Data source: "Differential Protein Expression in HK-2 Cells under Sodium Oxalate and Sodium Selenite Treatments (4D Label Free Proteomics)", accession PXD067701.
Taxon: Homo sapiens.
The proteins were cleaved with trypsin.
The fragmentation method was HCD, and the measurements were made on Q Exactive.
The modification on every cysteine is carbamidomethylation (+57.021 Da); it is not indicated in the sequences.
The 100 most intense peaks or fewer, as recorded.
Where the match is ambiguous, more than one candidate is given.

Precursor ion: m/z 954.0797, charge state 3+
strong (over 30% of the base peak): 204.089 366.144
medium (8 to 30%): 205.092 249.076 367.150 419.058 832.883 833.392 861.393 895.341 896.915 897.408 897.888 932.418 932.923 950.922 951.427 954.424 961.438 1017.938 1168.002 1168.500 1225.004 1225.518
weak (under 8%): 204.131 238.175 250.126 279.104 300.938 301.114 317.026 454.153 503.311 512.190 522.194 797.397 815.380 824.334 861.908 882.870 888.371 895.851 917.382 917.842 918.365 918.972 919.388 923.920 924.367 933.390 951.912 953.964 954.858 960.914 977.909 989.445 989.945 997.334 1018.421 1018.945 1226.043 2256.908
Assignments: 249.076 = y2, 997.334 = y11, 815.380 = b8, 832.883 = b20^2+, 861.393 = b21^2+, 896.915 = b22^2+, 932.418 = b23^2+, 960.914 = b24^2+, 989.445 = b25^2+, 1017.938 = b26^2+, 1168.002 = b30^2+, 1225.004 = b31^2+, 888.371 = b22-17^2+, 923.920 = b23-17^2+, 951.912 = b24-18^2+, 301.114 = internal DNA, 833.392 = b20^2+ iso1, 932.923 = b23^2+ iso1, 989.945 = b25^2+ iso1, 1168.500 = b30^2+ iso1
Top hit: LKTDNAGDQHGGGGGGGGGAGAAGGGGGGENYDD - highly likely, 90%
Modified residues: none
Calculated mass: 2859.1676 Da
Share of listed intensity explained: 29%
Bond coverage: 11 of 33
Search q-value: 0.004
Protein: Heterogeneous nuclear ribonucleoprotein L (HNRNPL, P14866)
Position in protein: 61-94
Neutral mass: 2859.217 Da
Peptide ends: one end was not made by the enzyme